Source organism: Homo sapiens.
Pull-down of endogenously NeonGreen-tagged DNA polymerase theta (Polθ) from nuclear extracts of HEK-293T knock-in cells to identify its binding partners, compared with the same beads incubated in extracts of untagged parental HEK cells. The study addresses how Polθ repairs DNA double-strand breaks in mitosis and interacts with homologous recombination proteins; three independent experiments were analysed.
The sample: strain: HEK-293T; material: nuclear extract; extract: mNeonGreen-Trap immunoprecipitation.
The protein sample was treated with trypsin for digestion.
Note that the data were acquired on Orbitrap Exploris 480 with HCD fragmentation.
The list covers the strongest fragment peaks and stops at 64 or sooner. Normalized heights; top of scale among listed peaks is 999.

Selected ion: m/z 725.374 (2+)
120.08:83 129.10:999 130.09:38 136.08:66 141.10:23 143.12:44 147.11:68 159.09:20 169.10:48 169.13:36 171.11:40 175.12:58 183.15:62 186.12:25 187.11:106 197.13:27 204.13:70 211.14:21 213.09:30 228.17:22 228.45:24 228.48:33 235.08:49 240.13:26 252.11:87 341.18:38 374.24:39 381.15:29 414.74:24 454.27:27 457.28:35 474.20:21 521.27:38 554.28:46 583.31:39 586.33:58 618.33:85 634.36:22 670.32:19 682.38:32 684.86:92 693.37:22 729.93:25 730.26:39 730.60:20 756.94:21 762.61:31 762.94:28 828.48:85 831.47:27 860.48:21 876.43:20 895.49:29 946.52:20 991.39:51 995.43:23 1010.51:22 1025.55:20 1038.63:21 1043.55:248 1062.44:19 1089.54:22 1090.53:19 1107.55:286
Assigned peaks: 147.11: y(1)+ | 204.13: y(2)+ | 374.24: y(4)+ | 521.27: y(5)+ | 634.36: y(6)+ | 1107.55: y(10)+ | 554.28: y(10)++ | 618.33: y(11)++ | 129.10: y(1)-H2O+ | 130.09: y(1)-NH3+ | 186.12: y(2)-H2O+ | 457.28: y(5)-CH4SO+ | 831.47: y(8)-CH4SO+ | 1043.55: y(10)-CH4SO+ | 1089.54: y(10)-H2O+ | 1090.53: y(10)-NH3+ | 586.33: y(11)-CH4SO++ | 187.11: a(2)+ | 693.37: precursor-CH4SO++ | 341.18: int. KPD | 474.20: int. PDNF | 120.08: F immonium
Plausible peptides:
1. DVKPDNFLM(ox)GLGK 0.99
PTMs: oxidation on M9; Molecular formula: C64H104N16O20S; Explained intensity: 62%; Backbone bonds with an ion: 7 of 12